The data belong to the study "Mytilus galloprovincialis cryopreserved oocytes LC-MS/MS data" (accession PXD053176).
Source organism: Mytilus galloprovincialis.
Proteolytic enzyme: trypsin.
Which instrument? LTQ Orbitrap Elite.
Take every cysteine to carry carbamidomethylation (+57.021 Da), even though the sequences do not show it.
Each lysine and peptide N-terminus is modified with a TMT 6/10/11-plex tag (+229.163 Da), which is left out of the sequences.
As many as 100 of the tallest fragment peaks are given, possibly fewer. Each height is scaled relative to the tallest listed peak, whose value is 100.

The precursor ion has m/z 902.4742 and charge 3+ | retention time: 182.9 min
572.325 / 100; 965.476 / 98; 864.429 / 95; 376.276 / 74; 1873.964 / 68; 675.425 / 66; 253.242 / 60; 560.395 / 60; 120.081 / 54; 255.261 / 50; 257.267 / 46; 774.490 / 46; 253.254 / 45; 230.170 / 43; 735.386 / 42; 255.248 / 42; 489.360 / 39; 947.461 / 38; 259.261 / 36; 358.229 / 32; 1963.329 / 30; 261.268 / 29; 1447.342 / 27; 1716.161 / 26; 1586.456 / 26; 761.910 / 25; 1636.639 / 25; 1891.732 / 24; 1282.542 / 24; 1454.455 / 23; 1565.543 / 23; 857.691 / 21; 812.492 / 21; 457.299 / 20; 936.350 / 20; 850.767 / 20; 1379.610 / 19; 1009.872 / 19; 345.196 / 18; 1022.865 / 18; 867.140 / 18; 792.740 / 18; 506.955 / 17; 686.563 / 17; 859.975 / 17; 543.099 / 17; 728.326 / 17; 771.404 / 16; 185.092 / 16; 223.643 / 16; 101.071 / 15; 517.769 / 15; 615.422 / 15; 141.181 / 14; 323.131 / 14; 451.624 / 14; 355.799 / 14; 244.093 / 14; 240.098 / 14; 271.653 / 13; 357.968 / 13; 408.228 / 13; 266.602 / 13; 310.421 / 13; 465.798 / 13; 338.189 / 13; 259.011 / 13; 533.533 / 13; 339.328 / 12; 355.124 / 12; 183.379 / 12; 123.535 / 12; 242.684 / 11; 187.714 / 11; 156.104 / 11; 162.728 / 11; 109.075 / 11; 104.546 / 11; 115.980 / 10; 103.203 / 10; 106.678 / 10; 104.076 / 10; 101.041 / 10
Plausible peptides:
1) QVDYETVTTFDQQFVDAIK (99%)
Molecular formula: C117[13C]8H191N25[15N]2O39
Theoretical neutral mass: 2704.4002 Da
Intensity explained: 39%
From protein: Guanine nucleotide-binding protein subunit alpha (MGAL_10B079922, A0A8B6GHF9)
Protein's organism: Mytilus galloprovincialis
Precursor neutral mass: 2704.401 Da
Ions assigned: 572.325 -> b3, 965.476 -> b6, 864.429 -> b5, 376.276 -> y1, 675.425 -> y4, 560.395 -> y3, 120.081 -> immonium F, 774.490 -> y5, 230.170 -> intact tag, 735.386 -> b4, 489.360 -> y2, 947.461 -> b6-H2O, 358.229 -> b1, 761.910 -> y11-H2O++, 457.299 -> b2, 101.071 -> immonium Q